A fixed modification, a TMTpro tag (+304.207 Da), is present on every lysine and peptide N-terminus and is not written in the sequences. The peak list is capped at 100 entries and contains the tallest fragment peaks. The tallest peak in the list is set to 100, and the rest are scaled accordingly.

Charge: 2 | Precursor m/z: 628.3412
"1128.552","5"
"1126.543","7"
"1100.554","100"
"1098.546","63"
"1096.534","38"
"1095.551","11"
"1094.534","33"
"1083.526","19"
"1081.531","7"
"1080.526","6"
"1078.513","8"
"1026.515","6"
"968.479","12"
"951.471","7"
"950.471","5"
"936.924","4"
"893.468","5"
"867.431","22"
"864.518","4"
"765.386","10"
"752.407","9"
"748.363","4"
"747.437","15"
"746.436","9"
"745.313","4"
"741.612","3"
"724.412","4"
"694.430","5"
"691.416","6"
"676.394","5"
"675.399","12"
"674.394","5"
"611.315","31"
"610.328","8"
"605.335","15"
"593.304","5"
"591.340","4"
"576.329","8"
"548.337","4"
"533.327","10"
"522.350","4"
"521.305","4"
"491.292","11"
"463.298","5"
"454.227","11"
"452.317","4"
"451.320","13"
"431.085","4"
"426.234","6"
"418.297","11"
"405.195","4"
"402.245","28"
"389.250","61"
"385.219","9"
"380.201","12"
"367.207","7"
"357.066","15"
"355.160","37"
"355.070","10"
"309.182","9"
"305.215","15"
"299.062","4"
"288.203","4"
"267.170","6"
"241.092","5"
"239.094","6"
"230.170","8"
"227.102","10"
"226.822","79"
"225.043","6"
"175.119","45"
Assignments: y1 (175.12), y2 (288.20), y3 (389.25), y6 (765.39), b1 (491.29), b2 (605.34), b3 (752.41), b4 (867.43), b5 (968.48), y6-NH3 (748.36), b5-H2O (950.47), a1 (463.30), a3 (724.41), whole tag (305.22)
ID: WNFDTIR - 99%
Calculated mass: 1254.6682 Da
Precursor mass error: -0.3 ppm
Intensity explained: 23%
Precursor neutral mass: 1254.668 Da

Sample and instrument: The protease here was trypsin. Recorded on Orbitrap Fusion Lumos.